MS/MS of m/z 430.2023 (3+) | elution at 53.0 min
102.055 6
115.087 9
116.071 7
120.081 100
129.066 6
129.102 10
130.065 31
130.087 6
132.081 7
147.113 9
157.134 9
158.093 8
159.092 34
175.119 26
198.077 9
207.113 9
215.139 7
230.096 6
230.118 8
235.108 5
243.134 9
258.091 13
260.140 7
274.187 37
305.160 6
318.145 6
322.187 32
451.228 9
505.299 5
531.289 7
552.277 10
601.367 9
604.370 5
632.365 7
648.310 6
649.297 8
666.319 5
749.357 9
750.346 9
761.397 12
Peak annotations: 102.055 is imm E, 120.081 is imm F, 158.093 is y1-NH3, 159.092 is imm W, 175.119 is y1, 207.113 is a2, 235.108 is b2, 305.160 is y2-NH3, 318.145 is b3-H2O, 322.187 is y2, 451.228 is y3, 552.277 is y4, 648.310 is y5-H2O, 649.297 is y5-NH3, 666.319 is y5, 749.357 is y6-H2O, 750.346 is y6-NH3
Rank 1: FSTWTNTEFR (almost certain, 99%)
Modifications: none
Monoisotopic mass: 1287.5884 Da
Precursor error: -2.6 ppm
From protein: Epoxide hydrolase 1 (EPHX1, P07099)
Organism: Homo sapiens
Observed mass: 1287.585 Da
Order not fixed by the main ion series: F1-S2, T3-T5

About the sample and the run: The sample derives from Homo sapiens. Conditions of this sample: material: liver tissue; method: LC-MS/MS, Q Exactive HF. Proteins were subjected to digestion with trypsin. The technique used to fragment the peptides was HCD.